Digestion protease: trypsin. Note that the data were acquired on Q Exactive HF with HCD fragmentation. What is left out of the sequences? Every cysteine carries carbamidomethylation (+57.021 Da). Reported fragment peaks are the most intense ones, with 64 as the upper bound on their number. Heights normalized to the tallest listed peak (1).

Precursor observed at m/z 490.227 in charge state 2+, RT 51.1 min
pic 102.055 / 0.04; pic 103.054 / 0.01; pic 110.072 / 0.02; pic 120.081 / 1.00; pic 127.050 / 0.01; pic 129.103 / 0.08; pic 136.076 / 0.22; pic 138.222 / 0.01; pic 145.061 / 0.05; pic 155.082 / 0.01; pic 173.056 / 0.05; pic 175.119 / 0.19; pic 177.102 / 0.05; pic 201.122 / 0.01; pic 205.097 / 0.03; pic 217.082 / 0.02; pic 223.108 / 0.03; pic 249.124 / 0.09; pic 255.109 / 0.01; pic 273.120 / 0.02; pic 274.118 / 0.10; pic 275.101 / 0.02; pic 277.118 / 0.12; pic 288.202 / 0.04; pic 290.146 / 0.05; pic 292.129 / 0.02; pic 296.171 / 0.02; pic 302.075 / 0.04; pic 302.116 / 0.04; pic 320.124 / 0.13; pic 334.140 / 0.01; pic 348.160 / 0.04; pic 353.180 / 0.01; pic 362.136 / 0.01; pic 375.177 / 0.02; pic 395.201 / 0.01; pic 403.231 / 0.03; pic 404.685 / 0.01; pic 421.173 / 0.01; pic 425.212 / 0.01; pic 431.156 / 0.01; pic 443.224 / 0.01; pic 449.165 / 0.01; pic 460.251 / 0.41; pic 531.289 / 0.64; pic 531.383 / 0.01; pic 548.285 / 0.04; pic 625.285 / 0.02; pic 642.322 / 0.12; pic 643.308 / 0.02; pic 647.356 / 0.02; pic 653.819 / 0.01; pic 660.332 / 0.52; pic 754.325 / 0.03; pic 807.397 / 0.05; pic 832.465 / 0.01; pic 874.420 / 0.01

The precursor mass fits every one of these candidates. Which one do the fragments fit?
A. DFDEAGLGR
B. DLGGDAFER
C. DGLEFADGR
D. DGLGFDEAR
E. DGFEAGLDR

Candidate E.

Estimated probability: 0.99
Assigned peaks:
F immonium 120.08
y5 531.29
y6 660.33
y4 460.25
y1 175.12
b3 320.12
y6-H2O 642.32
internal FE 277.12
internal FE-CO 249.12
internal GF-CO 177.10
b2 173.06
y2 290.15
y7 807.40
a2 145.06
b3-H2O 302.12
E immonium 102.06
y3 403.23
internal GF 205.10
y2-NH3 273.12
a3 292.13
y6-NH3 643.31
b4 449.17
y4-NH3 443.22
y7-H2O^2+ 395.20
a4 421.17
b4-H2O 431.16
internal GFE 334.14